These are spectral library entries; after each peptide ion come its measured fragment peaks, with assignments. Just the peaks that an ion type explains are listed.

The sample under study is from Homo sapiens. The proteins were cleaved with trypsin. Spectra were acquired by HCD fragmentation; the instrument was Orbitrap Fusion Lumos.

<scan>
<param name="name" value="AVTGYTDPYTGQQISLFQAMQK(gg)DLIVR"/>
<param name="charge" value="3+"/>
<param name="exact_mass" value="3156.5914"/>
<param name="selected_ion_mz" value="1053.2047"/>
<productMz>171.11 175.12 261.12 274.19 311.17 322.14 329.18 387.27 464.25 492.24 500.35 593.29 615.38 675.31 690.31 708.33 831.95 832.45 857.52 985.58 1045.06 1095.59 1116.62 1187.65 1217.14 1217.64 1225.65 1283.16 1315.71 1333.68 1462.78 1575.85 1662.89 1775.97 1904.03</productMz>
<h>10.1 12.1 5.5 15.1 14.6 16.6 9.9 8.5 14.0 8.4 19.0 6.3 16.8 10.5 9.9 13.6 7.2 10.8 15.6 18.4 14.2 18.8 37.3 44.9 16.6 30.7 100.0 18.5 40.5 19.3 45.7 14.7 51.5 12.1 12.9</h>
<ion>"b2" "y1" "PY internal" "y2" "b4-H2O" "TGY internal" "b4" "y3" "a5" "b5" "y4" "b6" "y5" "PYTGQQ internal" "b7-H2O" "b7" "y13^2+" "y13^2+ M+1" "y6" "y7" "y17^2+" "y18^2+" "y8" "y9" "y20-NH3^2+" "y20-NH3^2+ M+1" "y20^2+" "y21^2+" "y10" "y22^2+" "y11" "y12" "y13" "y14" "y15"</ion>
</scan>
Estimated probability: 0.99

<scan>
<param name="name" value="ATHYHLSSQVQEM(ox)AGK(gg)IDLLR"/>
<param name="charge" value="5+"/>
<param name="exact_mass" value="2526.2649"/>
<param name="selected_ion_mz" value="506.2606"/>
<productMz>175.12 201.12 288.20 305.64 310.15 362.18 371.20 401.29 405.70 436.27 440.21 464.79 500.31 504.24 513.25 516.32 562.78 573.81 610.28 626.81 629.40 682.82 691.34 693.37 693.86 723.35 810.39 871.54 879.42 928.56 999.59 1007.47 1025.48 1124.54</productMz>
<h>27.1 8.5 37.8 8.8 12.3 13.0 20.3 53.1 20.8 11.7 25.3 9.7 10.9 62.1 98.7 100.0 27.2 14.3 24.5 15.6 65.4 13.8 11.0 7.6 18.3 13.3 10.6 12.4 9.4 28.0 19.8 11.1 24.1 12.2</h>
<ion>"y1" "LS internal" "y2" "b5^2+" "b3" "b6^2+" "AGK(gg) internal" "y3" "b7^2+" "y6^2+" "b8-H2O^2+" "y7^2+" "y8^2+" "b9-H2O^2+" "b9^2+" "y4" "b10^2+" "y9^2+" "b5" "b11^2+" "y5" "b12-NH3^2+" "b12^2+" "y11-H2O^2+" "y11-NH3^2+" "b6" "b7" "y6" "b8-H2O" "y7" "y8" "b9-H2O" "b9" "b10"</ion>
</scan>
Estimated probability: 0.99

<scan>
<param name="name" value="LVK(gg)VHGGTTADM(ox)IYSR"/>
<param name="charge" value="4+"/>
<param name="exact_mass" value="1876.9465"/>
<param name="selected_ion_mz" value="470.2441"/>
<productMz>158.09 175.12 185.16 213.16 237.14 245.12 262.15 263.07 342.22 407.20 408.19 425.21 495.28 504.29 538.30 597.32 621.33 736.36 906.52 1193.62</productMz>
<h>4.9 16.9 49.6 18.0 6.5 8.5 27.5 6.3 5.5 7.8 4.2 100.0 8.9 4.9 53.7 24.2 5.9 6.5 5.3 5.3</h>
<ion>"y1-NH3" "y1" "a2" "b2" "VH internal" "y2-NH3" "y2" "DM(ox) internal" "VK(gg) internal" "y3-H2O" "y3-NH3" "y3" "b9-H2O^2+" "b9^2+" "y4" "b11^2+" "y5-CH4SO" "y6-CH4SO" "b8" "b11"</ion>
</scan>
Estimated probability: 0.99

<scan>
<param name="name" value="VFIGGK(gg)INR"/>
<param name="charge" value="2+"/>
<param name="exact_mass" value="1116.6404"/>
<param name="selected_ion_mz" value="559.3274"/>
<productMz>120.08 175.12 219.15 247.14 701.40 758.43 871.51</productMz>
<h>16.8 17.3 58.0 44.4 23.9 100.0 76.9</h>
<ion>"imm. F" "y1" "a2" "b2" "y5" "y6" "y7"</ion>
</scan>
Estimated probability: 0.99